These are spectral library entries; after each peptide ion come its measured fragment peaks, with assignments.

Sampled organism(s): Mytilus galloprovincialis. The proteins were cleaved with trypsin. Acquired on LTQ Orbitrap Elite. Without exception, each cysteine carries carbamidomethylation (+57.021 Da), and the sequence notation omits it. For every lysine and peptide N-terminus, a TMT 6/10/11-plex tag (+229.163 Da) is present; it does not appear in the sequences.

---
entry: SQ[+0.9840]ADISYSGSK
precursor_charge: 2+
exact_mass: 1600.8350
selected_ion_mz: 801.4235
mass: [110.071,132.141,136.075,173.150,175.156,186.153,188.160,229.167,230.170,251.248,253.241,253.254,257.255,257.267,259.262,261.268,289.207,317.202,317.258,330.270,351.311,376.275,418.250,446.244,463.307,489.286,517.280,520.329,560.325,600.274,601.723,607.360,614.302,631.316,632.308,688.346,717.397,745.392,749.030,770.426,795.254,804.428,814.415,832.427,857.458,897.777,929.026,967.488,970.536,1013.244,1039.218,1085.563,1096.924,1156.594,1244.576,1404.414,1426.700,1443.700,1444.718,1445.707,1502.409,1522.734,1536.848,1565.418]
intensity: [0.031,0.021,0.050,0.032,0.023,0.059,0.078,0.035,0.729,0.753,0.620,0.529,1.000,0.635,0.802,0.637,0.092,0.131,0.022,0.040,0.054,0.138,0.100,0.162,0.071,0.023,0.062,0.107,0.035,0.023,0.023,0.135,0.030,0.062,0.772,0.040,0.029,0.077,0.020,0.093,0.021,0.048,0.083,0.118,0.165,0.021,0.023,0.035,0.081,0.026,0.031,0.065,0.024,0.037,0.033,0.027,0.027,0.069,0.096,0.108,0.030,0.029,0.028,0.027]
label: [null,null,"immonium Y",null,null,null,null,null,"tag ion",null,null,null,null,null,null,null,"a1","b1",null,null,null,"y1","a2","b2","y2","a3","b3","y3",null,null,null,"y4","b4-H2O",null,"b4",null,"a5","b5",null,"y5",null,"a6","b6-H2O","b6","y6",null,null,null,"y7",null,null,"y8",null,"y9",null,null,null,null,null,null,null,null,null,null]
Posterior probability: 99%

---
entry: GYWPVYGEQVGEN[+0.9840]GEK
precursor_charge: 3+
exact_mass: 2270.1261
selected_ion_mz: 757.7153
mass: [101.070,102.054,136.076,159.076,167.093,169.133,175.119,183.112,187.072,221.091,230.170,240.097,251.247,253.241,255.248,255.260,257.255,259.121,259.196,259.261,259.274,287.191,315.129,350.134,353.199,360.189,376.276,387.255,415.250,422.259,450.254,505.317,528.333,562.340,604.327,608.339,636.333,643.361,677.366,686.403,705.386,708.381,734.711,804.455,832.456,845.419,863.429,962.492,967.523,993.834,995.514,1052.527,1116.565,1153.585,1182.580,1196.526,1214.587,1298.970,1305.728,1428.901,1781.964,1792.012,1830.845,1899.150]
intensity: [0.061,0.077,0.363,0.075,0.161,0.101,0.053,0.051,0.184,0.103,0.598,0.054,0.342,0.373,0.324,0.342,0.386,0.075,0.048,0.405,0.440,0.202,0.050,0.065,0.050,0.046,0.254,0.076,0.156,0.141,0.298,0.095,0.076,0.449,0.092,0.236,1.000,0.304,0.254,0.168,0.045,0.049,0.050,0.168,0.523,0.047,0.280,0.068,0.086,0.048,0.073,0.093,0.047,0.068,0.063,0.047,0.058,0.064,0.055,0.049,0.054,0.055,0.056,0.057]
label: ["immonium Q","immonium E","immonium Y","internal GE-CO",null,null,null,null,"internal GE","internal YG","tag ion",null,null,null,null,null,null,null,"a1",null,null,"b1","internal GEQ","internal YGE",null,"internal PVY","y1",null,null,"a2","b2","y2",null,"y3",null,"a3","b3",null,"y4",null,null,null,null,"a5","b5","y6-H2O","y6","y7","a6",null,"b6",null,null,null,null,null,null,null,null,null,null,null,null,null]
Posterior probability: 99%

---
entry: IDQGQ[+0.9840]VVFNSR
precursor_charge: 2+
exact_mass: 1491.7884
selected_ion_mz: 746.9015
mass: [102.055,120.081,158.092,173.128,175.119,186.153,187.071,201.123,230.170,244.093,245.124,251.247,253.242,253.254,257.255,257.268,259.261,261.269,262.118,262.151,286.139,301.114,315.129,315.259,342.140,343.254,351.311,359.167,375.312,376.193,376.275,386.296,397.171,413.130,414.197,430.156,458.281,489.209,506.237,523.262,529.224,558.344,586.339,622.329,643.361,721.398,744.409,772.402,843.475,871.472,907.464,970.539,1017.513,1018.500,1035.521,1133.507,1150.546,1263.613,1317.643,1319.636,1334.671,1335.669,1338.673,1492.795]
intensity: [0.036,0.209,0.120,0.036,0.255,0.062,0.043,0.035,1.000,0.103,0.106,0.427,0.391,0.403,0.766,0.444,0.618,0.540,0.074,0.098,0.063,0.071,0.071,0.202,0.046,0.142,0.049,0.131,0.125,0.056,0.043,0.039,0.039,0.053,0.050,0.145,0.390,0.053,0.044,0.109,0.087,0.035,0.090,0.071,0.183,0.130,0.178,0.656,0.129,0.351,0.107,0.121,0.046,0.147,0.419,0.054,0.255,0.065,0.123,0.053,0.147,0.542,0.220,0.154]
label: [null,"immonium F","y1-NH3",null,"y1",null,null,null,"tag ion",null,"y2-NH3",null,null,null,null,null,null,null,null,"y2","internal GQ[+0.9840]V","internal DQG","internal QGQ[+0.9840]","a1",null,"b1",null,"y3-NH3",null,"y3",null,null,null,null,"internal QGQ[+0.9840]V","internal DQGQ[+0.9840]","b2",null,"y4-NH3","y4",null,"a3","b3","y5","b4","y6","a5","b5","a6","b6","y8","b7","y9-H2O","y9-NH3","y9",null,"y10",null,null,null,null,null,null,"prec"]
Posterior probability: 99%